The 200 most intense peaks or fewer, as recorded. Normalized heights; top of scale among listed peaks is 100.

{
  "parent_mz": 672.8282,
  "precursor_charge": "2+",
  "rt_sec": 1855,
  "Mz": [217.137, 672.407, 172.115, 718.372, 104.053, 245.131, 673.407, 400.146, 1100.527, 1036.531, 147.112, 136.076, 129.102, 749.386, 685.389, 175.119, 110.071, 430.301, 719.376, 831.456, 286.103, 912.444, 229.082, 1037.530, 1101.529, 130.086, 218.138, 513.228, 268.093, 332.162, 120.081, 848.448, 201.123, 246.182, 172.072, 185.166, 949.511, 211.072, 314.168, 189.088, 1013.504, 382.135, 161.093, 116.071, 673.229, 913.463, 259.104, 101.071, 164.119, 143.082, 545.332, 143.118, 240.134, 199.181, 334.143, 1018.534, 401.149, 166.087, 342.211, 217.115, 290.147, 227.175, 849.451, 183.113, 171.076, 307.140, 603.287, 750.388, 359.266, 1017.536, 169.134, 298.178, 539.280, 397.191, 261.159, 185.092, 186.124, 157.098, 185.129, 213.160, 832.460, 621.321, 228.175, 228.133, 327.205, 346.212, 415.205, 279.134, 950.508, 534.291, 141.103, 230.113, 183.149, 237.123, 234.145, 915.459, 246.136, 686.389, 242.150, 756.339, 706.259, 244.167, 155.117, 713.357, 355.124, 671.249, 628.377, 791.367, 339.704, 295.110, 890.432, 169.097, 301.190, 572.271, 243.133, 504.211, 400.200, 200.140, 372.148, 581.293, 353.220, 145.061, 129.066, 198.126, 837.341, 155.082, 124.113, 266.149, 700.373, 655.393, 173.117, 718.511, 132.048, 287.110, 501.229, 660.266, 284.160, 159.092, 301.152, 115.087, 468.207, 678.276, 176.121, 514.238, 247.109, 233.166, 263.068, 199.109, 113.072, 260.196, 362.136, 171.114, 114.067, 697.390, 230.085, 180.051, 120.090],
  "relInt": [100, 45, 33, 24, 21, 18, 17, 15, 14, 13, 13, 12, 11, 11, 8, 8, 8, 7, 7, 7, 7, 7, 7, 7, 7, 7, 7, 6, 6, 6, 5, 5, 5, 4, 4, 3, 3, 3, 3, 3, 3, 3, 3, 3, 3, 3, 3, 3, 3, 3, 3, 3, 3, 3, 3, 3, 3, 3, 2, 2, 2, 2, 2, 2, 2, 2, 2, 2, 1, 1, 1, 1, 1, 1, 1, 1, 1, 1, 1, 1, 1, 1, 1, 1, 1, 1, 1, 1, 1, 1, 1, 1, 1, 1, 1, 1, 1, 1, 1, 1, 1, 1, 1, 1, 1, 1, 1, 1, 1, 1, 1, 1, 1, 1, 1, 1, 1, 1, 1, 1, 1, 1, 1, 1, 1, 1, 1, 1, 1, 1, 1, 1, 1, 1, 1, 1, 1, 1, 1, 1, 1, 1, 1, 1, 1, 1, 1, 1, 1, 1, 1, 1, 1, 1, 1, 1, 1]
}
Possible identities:
* MISTYGM(ox)DALVK [0.99]
Mods: oxidation on M7; Calculated monoisotopic mass: 1343.6465 Da; Explained intensity: 48%; Cleavages seen: 9 of 11; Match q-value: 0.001; Protein match: 60S acidic ribosomal protein P1 (PCOR1329_LOCUS34734, A0ABN9T1T1); Position in protein: 60-71; Neutral mass: 1343.642 Da; Order not shown by the fragments: M1-I2, G6-M7
Peaks accounted for:
104.053: Imm-M
129.102: y1-H2O
130.086: y1-NH3
136.076: Imm-Y
147.112: y1
161.093: ST-CO internal
171.076: ST-H2O internal
183.113: IS-H2O internal
185.129: AL internal
185.166: LV-CO internal
189.088: ST internal
201.123: IS internal
213.160: LV internal
217.137: a2
218.138: a2 iso1
245.131: b2
246.136: b2 iso1
246.182: y2
263.068: M(ox)D internal
332.162: b3
359.266: y3
415.205: b4-H2O
430.301: y4
545.332: y5
685.389: y7-CH4SO
686.389: y7-CH4SO iso1
749.386: y7
750.388: y7 iso1
848.448: y8-CH4SO
849.451: y8-CH4SO iso1
912.444: y8
1013.504: y9
1036.531: y10-CH4SO
1037.530: y10-CH4SO iso1
1100.527: y10
1101.529: y10 iso1

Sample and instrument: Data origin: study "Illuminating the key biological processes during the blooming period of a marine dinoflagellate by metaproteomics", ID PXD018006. The sample was taken from Prorocentrum donghaiense. Experimental condition: material: cells (field phytoplankton); setting: coastal sea, dinoflagellate bloom area; extract: tryptic peptides, high-pH reversed-phase fraction. Peptides were generated by digestion with trypsin. Recorded with HCD fragmentation (instrument: Q Exactive HF).